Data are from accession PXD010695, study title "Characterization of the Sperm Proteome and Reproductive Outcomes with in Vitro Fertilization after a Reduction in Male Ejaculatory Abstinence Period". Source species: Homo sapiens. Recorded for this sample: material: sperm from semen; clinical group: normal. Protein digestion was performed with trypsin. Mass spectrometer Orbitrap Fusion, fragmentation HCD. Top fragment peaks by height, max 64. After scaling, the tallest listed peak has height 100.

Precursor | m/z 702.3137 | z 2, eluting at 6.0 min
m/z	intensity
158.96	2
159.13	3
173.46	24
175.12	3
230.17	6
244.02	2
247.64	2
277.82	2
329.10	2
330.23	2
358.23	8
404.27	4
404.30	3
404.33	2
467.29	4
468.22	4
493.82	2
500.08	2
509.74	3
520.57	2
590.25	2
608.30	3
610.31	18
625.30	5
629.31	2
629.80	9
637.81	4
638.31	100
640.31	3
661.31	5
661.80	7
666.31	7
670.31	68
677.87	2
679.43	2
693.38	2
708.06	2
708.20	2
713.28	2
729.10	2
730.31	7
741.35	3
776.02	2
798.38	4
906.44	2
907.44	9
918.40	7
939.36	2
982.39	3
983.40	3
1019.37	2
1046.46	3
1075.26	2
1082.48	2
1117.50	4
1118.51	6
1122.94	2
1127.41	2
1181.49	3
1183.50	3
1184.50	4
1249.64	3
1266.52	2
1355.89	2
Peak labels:
m/z 175.12: y1
m/z 230.17: tag ion
m/z 330.23: a1
m/z 358.23: b1
m/z 467.29: a2
m/z 468.22: b6^2
m/z 610.31: b3
m/z 670.31: precursor-CH4SO^2
m/z 730.31: y6-CH4SO
m/z 741.35: b4
m/z 798.38: b5
m/z 918.40: b6-NH3
m/z 982.39: y8-CH4SO
m/z 983.40: y8-CH4SO M+1
m/z 1082.48: b7
Top hit: [+229.1629]-QHDMGHM[+15.9949]M[+15.9949]R (0.90)
Mods: a TMT 6/10/11-plex tag on the N-terminus, oxidation on M7 and oxidation on M8
Elemental formula: C52[13C]4H91N18[15N]O17S3
Calculated monoisotopic mass: 1402.6107 Da
Explained intensity: 34%
Bonds covered: 7 of 8
Neutral mass: 1402.613 Da